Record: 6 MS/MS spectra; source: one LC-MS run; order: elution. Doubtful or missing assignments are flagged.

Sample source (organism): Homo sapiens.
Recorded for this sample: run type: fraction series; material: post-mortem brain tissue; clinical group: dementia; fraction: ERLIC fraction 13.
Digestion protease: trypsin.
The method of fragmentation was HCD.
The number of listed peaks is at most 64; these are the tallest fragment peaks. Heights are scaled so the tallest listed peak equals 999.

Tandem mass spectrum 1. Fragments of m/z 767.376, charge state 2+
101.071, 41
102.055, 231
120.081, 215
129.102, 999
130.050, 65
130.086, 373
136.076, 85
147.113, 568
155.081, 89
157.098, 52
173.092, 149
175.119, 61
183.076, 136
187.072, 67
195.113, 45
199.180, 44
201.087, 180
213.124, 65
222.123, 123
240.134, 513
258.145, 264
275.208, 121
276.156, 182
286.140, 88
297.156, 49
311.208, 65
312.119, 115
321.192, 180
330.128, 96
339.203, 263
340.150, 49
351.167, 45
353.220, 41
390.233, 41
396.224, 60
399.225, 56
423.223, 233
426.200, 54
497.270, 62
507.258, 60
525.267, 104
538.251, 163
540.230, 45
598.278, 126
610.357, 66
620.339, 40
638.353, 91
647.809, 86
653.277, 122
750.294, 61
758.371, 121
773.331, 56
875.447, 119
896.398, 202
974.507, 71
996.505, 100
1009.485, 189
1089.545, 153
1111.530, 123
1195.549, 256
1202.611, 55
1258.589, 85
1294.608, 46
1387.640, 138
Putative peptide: (pyro)-QKVGELKDDDFEK
Estimated probability: 99%
Modified residues: cyclisation to pyroglutamate on the N-terminus
Elemental formula: C67H104N16O25
Matched intensity: 77%
Taxon: Homo sapiens
Residues the ladder does not order: Q1-K2, K7-D8
Matched peaks:
147.11	y_1 +K
276.16	y_2 +E
423.22	y_3 +F
538.25	y_4 +D
653.28	y_5 +D
896.40	y_7 +KD
1009.49	y_8 +L
1195.55	y_10 +GE
598.28	y_10++
1294.61	y_11 +V
647.81	y_11++
240.13	b_2 +(pyro)-QK
339.20	b_3 +V
396.22	b_4 +G
525.27	b_5 +E
638.35	b_6 +L
996.51	b_9 +KDD
1111.53	b_10 +D
1258.59	b_11 +F
1387.64	b_12 +E
129.10	y_1-H2O
130.09	y_1-NH3
258.15	y_2-H2O
750.29	y_6-H2O
222.12	b_2-H2O
321.19	b_3-H2O
507.26	b_5-H2O
620.34	b_6-H2O
311.21	a_3
497.27	a_5
610.36	a_6
758.37	precursor-H2O++
157.10	int VG
187.07	int GE
286.14	int VGE
399.23	int VGEL
101.07	imm Q
102.06	imm E
120.08	imm F

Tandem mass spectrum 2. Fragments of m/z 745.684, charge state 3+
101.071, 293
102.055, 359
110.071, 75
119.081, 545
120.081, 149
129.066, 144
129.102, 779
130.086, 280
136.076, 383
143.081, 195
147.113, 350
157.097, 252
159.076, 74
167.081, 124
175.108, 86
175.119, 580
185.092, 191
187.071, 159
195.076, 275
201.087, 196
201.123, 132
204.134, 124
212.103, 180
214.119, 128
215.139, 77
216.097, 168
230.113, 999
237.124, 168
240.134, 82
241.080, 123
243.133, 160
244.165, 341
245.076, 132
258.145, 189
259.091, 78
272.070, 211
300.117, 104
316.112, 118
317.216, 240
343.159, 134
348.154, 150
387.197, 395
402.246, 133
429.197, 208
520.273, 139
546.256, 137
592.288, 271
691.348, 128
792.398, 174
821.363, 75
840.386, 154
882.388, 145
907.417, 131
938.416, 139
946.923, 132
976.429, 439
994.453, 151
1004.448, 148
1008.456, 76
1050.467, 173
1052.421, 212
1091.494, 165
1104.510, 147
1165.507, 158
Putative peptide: TQIQ(deam)SQESDLKSQEDDLNR
Estimated probability: 75%
Alternative assignments: TQIQSQ(deam)ESDLKSQEDDLNR [15%]
Taxon: Homo sapiens
Matched peaks for the first candidate:
175.12	y_1 +R
402.25	y_3 +LN
976.43	y_8
946.92	y_16++
230.11	b_2 +TQ
938.42	y_16-NH3++
994.45	y_17-H2O++
212.10	b_2-H2O
343.16	int DLN
101.07	imm Q
102.06	imm E

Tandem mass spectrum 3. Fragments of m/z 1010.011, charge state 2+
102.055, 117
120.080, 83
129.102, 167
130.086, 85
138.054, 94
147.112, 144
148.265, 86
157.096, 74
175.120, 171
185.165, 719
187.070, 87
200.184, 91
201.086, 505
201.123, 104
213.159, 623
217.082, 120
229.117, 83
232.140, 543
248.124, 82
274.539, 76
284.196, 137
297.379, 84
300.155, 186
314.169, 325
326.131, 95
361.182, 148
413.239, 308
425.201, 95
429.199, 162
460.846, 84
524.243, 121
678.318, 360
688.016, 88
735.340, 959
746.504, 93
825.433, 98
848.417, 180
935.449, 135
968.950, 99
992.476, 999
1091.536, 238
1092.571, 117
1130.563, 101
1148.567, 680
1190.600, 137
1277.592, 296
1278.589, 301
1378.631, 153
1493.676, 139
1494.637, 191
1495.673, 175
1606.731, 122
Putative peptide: LVAQ(deam)LDTEGVGSLGPGYEGR
Estimated probability: 70%
Alternative assignments: LVAQLDTEGVGSLGPGYEGR with an M+1 precursor [20%]
Taxon: Homo sapiens
Matched peaks for the first candidate:
175.12	y_1 +R
232.14	y_2 +G
361.18	y_3 +E
524.24	y_4 +Y
678.32	y_6 +PG
735.34	y_7 +G
848.42	y_8 +L
935.45	y_9 +S
992.48	y_10 +G
1091.54	y_11 +V
1148.57	y_12 +G
1277.59	y_13 +E
1493.68	y_15 +DT
213.16	b_2 +LV
284.20	b_3 +A
413.24	b_4 +Q(deam)
1130.56	y_12-H2O
185.17	a_2
129.10	int GV-CO
157.10	int GV
187.07	int EG
201.09	int AQ(deam)
201.12	int SL
217.08	int DT
229.12	int LD
300.16	int VAQ(deam)
314.17	int AQ(deam)L
429.20	int AQ(deam)LD
102.06	imm E
1278.59	y_13 isotope

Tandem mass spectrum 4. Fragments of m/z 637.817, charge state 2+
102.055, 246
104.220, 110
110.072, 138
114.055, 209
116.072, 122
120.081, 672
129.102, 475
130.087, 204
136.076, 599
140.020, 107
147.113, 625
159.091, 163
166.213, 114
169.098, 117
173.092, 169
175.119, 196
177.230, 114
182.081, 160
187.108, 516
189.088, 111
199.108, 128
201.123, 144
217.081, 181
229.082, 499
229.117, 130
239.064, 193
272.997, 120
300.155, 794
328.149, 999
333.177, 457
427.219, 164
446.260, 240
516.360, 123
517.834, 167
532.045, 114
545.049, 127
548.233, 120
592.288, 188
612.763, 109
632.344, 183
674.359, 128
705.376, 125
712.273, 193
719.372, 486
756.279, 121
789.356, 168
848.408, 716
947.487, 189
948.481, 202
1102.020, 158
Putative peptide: (ac)-ADVVESWIGEK
Estimated probability: 99%
Modified residues: acetylation on the N-terminus
Elemental formula: C57H87N13O20
Matched intensity: 56%
Taxon: Homo sapiens
Residues the ladder does not order: G9-E10
Matched peaks:
147.11	y_1 +K
333.18	y_3 +GE
446.26	y_4 +I
632.34	y_5 +W
719.37	y_6 +S
848.41	y_7 +E
947.49	y_8 +V
114.06	b_1 +(ac)-A
229.08	b_2 +D
328.15	b_3 +V
427.22	b_4 +V
129.10	y_1-H2O
130.09	y_1-NH3
300.16	a_3
189.09	int ES-CO
201.12	int VE-CO
217.08	int ES
229.12	int VE
102.06	imm E
159.09	imm W

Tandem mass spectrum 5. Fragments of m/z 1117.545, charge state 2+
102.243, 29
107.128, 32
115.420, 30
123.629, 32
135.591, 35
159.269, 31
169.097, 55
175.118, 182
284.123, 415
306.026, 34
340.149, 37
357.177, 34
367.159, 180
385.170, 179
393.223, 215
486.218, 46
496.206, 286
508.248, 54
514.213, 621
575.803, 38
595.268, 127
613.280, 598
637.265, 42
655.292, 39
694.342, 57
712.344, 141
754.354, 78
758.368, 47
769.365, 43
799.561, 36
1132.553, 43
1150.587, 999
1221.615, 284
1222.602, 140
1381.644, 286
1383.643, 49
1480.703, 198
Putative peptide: (ac)-VPADTEVVC(cam)APPTAYIDFAR
Estimated probability: 90%
Modified residues: acetylation on the N-terminus and carbamidomethylation on C9
Elemental formula: C100H152N24O32S
Matched intensity: 74%
Taxon: Homo sapiens
Residues the ladder does not order: V1-E6, P11-I16, F18-A19
Matched peaks:
175.12	y_1 +R
393.22	y_3 +FA
508.25	y_4 +D
1150.59	y_10
575.80	y_10++
1221.62	y_11 +A
1381.64	y_12 +C(cam)
1480.70	y_13 +V
655.29	b_6
754.35	b_7 +V
1132.55	y_10-H2O
169.10	int PA
284.12	int PAD
385.17	int PADT
514.21	int PADTE
613.28	int PADTEV

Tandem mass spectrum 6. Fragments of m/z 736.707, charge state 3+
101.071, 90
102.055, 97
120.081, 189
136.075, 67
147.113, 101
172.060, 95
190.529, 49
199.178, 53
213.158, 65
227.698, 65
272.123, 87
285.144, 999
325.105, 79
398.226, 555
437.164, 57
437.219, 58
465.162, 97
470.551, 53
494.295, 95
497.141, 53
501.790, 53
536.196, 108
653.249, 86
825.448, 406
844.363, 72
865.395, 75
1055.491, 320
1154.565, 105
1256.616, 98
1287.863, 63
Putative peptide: (ac)-EILVGDVGQTVDDPYATFVK
Estimated probability: 90%
Modified residues: acetylation on the N-terminus
Elemental formula: C100H154N22O34
Matched intensity: 75%
Taxon: Homo sapiens
Residues the ladder does not order: V4-G8, Q9-T10, D12-A16, T17-V19
Matched peaks:
147.11	y_1 +K
494.30	y_4 +TFV
1055.49	y_9
1154.57	y_10 +V
172.06	b_1 +(ac)-E
285.14	b_2 +I
398.23	b_3 +L
825.45	b_8
213.16	int LV
272.12	int VGD
101.07	imm Q
102.06	imm E
120.08	imm F
136.08	imm Y